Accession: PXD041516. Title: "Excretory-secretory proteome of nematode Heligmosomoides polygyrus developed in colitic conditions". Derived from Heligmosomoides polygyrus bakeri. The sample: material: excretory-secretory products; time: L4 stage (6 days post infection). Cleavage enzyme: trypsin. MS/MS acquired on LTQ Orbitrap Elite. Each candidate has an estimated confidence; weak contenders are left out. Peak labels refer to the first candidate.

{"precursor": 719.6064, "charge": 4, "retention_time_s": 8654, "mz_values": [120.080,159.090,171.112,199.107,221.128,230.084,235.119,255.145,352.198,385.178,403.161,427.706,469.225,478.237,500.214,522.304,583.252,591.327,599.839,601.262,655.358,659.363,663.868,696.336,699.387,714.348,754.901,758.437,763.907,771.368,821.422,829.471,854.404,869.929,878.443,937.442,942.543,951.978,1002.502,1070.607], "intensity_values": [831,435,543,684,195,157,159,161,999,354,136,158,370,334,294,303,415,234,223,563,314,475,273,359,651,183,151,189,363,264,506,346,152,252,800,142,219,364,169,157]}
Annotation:
- 255.15: y2+ +HV
- 352.20: y3+ +P
- 522.30: y5+ +GL
- 659.36: y6+ +H
- 758.44: y7+ +V
- 829.47: y8+ +A
- 1070.61: y10+ +QL
- 599.84: y11++ +Q
- 663.87: y12++ +Q
- 699.39: y13++ +A
- 763.91: y14++ +E
- 821.42: y15++ +D
- 878.44: y16++ +N
- 951.98: y17++ +F
- 1002.50: y18++ +T
- 199.11: b2+ +[+26.0157]-TA
- 500.21: b4+ +WD
- 601.26: b5+ +T
- 714.35: b6+ +L
- 771.37: b7+ +G
- 591.33: y11-NH3++
- 655.36: y12-NH3++
- 754.90: y14-H2O++
- 869.93: y16-NH3++
- 583.25: b5-H2O+
- 696.34: b6-H2O+
- 854.40: b8-H2O+
- 171.11: a2+
- 235.12: internal-PH
- 403.16: internal-WDT
- 120.08: F immonium
- 159.09: W immonium
Candidate peptides:
* [+26.0157]-TAWDTLGTTFNDEAQQQLAVHGLPHV (85%)
Mods: an acetaldehyde adduct on the N-terminus; Mass error: +1.0 ppm; Intensity explained: 86%; Bonds covered: 20 of 25; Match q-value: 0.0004; Species: Heligmosomoides polygyrus